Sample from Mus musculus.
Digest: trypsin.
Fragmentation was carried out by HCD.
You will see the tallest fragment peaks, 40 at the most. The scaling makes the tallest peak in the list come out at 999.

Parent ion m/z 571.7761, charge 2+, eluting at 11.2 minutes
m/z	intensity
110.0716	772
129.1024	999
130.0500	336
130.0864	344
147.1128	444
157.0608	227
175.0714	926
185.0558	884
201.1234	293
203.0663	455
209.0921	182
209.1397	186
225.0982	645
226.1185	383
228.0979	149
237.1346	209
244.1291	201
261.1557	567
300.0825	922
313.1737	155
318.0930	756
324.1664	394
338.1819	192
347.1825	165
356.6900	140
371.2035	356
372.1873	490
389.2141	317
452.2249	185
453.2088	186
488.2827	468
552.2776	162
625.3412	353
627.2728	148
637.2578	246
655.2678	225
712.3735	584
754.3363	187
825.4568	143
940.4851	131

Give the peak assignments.
mz,ion
110.0716,imm H
129.1024,y1-18
130.0864,y1-17
147.1128,y1
175.0714,a2
185.0558,b2-18
201.1234,internal-LS
203.0663,b2
209.1397,internal-HV-28
225.0982,internal-SH
237.1346,internal-HV
244.1291,y2-17
261.1557,y2
300.0825,b3-18
313.1737,y5(2+)
318.0930,b3
324.1664,internal-SHV
338.1819,internal-LSH
356.6900,y6(2+)
371.2035,y3-18
372.1873,y3-17
389.2141,y3
452.2249,internal-SHVQ
453.2088,internal-DLSH
488.2827,y4
625.3412,y5
627.2728,a6
637.2578,b6-18
655.2678,b6
712.3735,y6
754.3363,b7
825.4568,y7
940.4851,y8

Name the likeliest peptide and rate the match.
{"DSDLSHVQNK": 0.99}

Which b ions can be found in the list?
b2, b3, b6 and b7.

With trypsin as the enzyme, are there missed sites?
No, none.

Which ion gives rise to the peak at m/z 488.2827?
What appears at m/z 488.2827 is y4, namely the last 4 residues (VQNK), charge 1+.

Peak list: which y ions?
y1, y2, y3, y4, y5, y6, y7 and y8.